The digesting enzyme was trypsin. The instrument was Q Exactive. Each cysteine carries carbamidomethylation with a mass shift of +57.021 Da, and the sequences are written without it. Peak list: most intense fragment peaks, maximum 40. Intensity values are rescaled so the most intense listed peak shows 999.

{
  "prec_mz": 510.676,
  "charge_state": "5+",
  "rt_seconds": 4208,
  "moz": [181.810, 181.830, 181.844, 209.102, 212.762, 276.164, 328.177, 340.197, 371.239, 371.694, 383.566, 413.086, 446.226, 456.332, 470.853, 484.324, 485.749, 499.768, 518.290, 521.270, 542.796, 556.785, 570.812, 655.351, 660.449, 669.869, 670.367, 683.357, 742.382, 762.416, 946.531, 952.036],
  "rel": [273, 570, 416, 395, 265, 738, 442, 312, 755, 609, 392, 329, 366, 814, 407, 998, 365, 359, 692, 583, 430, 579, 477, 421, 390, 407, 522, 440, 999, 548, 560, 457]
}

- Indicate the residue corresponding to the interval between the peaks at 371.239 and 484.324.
  That is a gap of 113.085, so it matches leucine or isoleucine (L/I) (residue mass 113.084).

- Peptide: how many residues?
  Number of residues: 23.

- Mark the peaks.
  {"276.164": "y2", "518.290": "y4", "655.351": "y5", "328.177": "y5^2+", "742.382": "y6", "371.694": "y6^2+", "485.749": "y8^2+", "521.270": "y9^2+", "556.785": "y10^2+", "683.357": "y13^2+", "371.239": "b3", "484.324": "b4", "762.416": "b6", "946.531": "b8", "669.869": "b12^2+", "209.102": "int AH", "670.367": "b12^2+ M+1"}

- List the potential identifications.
    RLTLYDIAHTPGVAADLSHIETR (prob. 99%)

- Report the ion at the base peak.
  The peak at m/z 742.382 is assigned to y6, which represents the last 6 residues (SHIETR), charge 1+.

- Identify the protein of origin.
  Malate dehydrogenase, mitochondrial (Mdh2, P08249), residues 52 to 74.